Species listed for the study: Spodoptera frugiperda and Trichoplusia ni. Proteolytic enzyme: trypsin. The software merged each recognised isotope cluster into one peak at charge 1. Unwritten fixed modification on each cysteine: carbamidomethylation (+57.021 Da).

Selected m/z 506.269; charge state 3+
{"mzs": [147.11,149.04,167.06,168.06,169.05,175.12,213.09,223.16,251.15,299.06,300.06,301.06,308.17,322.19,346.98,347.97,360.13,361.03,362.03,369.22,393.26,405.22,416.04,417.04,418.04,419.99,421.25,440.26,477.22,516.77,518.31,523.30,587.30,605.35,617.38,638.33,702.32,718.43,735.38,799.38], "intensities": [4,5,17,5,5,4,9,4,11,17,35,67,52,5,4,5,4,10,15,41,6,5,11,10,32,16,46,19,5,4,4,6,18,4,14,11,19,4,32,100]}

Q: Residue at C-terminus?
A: Arginine (R)

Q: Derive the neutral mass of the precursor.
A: With 1.00728 as the proton mass, (m/z − 1.00728) × 3 = 1515.785 Da.

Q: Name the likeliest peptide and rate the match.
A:
- VAHIPVTPDM(+15.99)APPR (prob. 0.99)

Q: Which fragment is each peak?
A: 175.12 y1 | 213.09 internal PD | 223.16 internal HI-28 | 251.15 internal HI | 308.17 b3 | 322.19 internal AHI | 360.13 internal PDM(+15.99) | 369.22 y3 | 393.26 a4 | 421.25 b4 | 440.26 y4 | 518.31 b5 | 523.30 y5-64 | 587.30 y5 | 617.38 b6 | 638.33 y6-64 | 702.32 y6 | 718.43 b7 | 735.38 y7-64 | 799.38 y7

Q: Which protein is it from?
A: CTP synthase (LOC113507725, A0A7E5X1B5, Trichoplusia ni), residues 131 to 144.

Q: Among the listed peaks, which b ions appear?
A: b3, b4, b5, b6 and b7.

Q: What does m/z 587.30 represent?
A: The peak at m/z 587.30 is y5: the last 5 residues (MAPPR), charge 1+.

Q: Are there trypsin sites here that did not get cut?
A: There are none.